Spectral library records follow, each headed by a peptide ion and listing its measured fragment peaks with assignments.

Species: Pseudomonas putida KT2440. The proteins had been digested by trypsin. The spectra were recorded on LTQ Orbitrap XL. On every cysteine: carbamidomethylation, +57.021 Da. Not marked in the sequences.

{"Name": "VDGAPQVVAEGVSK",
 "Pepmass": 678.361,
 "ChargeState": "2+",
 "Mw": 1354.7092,
 "masses": [136.076, 215.103, 226.118, 234.144, 244.093, 272.123, 297.156, 299.138, 315.167, 325.187, 343.160, 390.234, 498.768, 507.284, 590.310, 689.380, 788.448, 916.487, 1013.559, 1031.509],
 "heights": [38, 12, 27, 6, 6, 67, 15, 26, 18, 13, 14, 5, 5, 100, 16, 21, 22, 17, 88, 34],
 "label": ["", "b2", "internal PQ", "y2", "internal DGA", "b3", "internal APQ", "", "a4", "internal PQV", "b4", "y4", "y10-NH3++", "y10++", "y6", "y7", "y8", "", "y10", ""]}
How sure: secure

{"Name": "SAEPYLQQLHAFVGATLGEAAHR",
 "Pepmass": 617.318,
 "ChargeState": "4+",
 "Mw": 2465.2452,
 "masses": [175.119, 233.127, 261.124, 288.119, 320.659, 383.216, 440.734, 454.252, 476.255, 535.795, 549.788, 583.291, 599.323, 627.836, 640.315, 691.393, 704.872, 727.049, 753.399, 854.442, 960.017, 960.508, 982.500, 1081.565, 1228.642],
 "heights": [9, 25, 16, 10, 3, 6, 10, 28, 24, 2, 16, 11, 7, 9, 100, 5, 12, 5, 25, 16, 3, 5, 32, 6, 2],
 "label": ["y1", "internal PY-CO", "internal PY", "b3", "y6++", "y3", "", "y4", "", "", "", "y5", "", "", "y6", "", "", "y20+++", "y7", "y8", "y18++", "", "y10", "y11", "y12"]}
How sure: secure